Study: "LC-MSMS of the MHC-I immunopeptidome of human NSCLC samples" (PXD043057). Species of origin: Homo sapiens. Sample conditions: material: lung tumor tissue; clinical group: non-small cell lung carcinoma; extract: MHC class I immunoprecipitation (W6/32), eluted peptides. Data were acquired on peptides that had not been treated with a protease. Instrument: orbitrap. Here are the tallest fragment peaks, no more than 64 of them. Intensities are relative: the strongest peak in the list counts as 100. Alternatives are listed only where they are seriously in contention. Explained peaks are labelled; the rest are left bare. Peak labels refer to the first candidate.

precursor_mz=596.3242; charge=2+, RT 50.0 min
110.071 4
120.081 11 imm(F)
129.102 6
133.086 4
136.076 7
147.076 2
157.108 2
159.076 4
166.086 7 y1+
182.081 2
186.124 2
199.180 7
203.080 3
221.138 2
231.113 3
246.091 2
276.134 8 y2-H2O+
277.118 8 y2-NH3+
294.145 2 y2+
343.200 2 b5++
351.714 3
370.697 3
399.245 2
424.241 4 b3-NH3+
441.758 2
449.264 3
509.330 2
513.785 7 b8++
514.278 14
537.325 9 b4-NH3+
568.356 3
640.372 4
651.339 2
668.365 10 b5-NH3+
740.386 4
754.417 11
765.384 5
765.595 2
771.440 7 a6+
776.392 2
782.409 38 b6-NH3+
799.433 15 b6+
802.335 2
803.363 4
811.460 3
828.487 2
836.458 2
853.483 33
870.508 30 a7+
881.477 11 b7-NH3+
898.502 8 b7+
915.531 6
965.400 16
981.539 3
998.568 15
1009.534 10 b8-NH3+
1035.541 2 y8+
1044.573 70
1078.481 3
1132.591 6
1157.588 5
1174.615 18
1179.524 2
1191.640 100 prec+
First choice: RQRLMNVQF
Confidence: very strong, 99%
Also possible: -
Mods: none | Formula: C51H86N18O13S | Error: -0.3 ppm | Explained intensity: 49% | Source protein: Centriolar and ciliogenesis-associated protein HYLS1 (HYLS1, Q96M11) | Species: Homo sapiens | Neutral mass: 1190.634 Da | Order not shown by the fragments: Q2-M5
Apparently also in the isolation window: IIYDRDFSY, charge 2, m/z 596.29; its peaks: y1+ = 182.081 | b6+ = 776.392 | y6+ = 802.335 | y7+ = 965.400 | y8+ = 1078.481